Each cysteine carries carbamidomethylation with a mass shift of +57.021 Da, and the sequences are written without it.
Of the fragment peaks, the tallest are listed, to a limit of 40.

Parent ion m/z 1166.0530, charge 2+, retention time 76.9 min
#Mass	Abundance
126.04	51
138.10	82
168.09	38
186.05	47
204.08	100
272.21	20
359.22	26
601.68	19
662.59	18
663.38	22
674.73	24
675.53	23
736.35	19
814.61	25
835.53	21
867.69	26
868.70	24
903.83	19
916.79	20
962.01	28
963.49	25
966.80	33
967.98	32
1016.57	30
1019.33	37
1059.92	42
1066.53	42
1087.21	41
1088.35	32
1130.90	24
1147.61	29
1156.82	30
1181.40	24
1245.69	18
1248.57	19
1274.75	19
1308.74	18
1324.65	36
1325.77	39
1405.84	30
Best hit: GTNFQCFATTGDGSIVVGSLDGK (uncertain)
Measured neutral mass: 2330.091 Da
Fragment annotation: 204.08 y2, 1405.84 y15, 1087.21 y21²⁺, 186.05 y2-H2O, 1156.82 prec-H2O²⁺

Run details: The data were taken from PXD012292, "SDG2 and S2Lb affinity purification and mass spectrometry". The sample was taken from Arabidopsis thaliana. Conditions of this sample: material: seedlings; time: 10 days old. Proteolysis was carried out with trypsin. MS instrument: Orbitrap Fusion. Fragment m/z values are accurate only to about 0.5.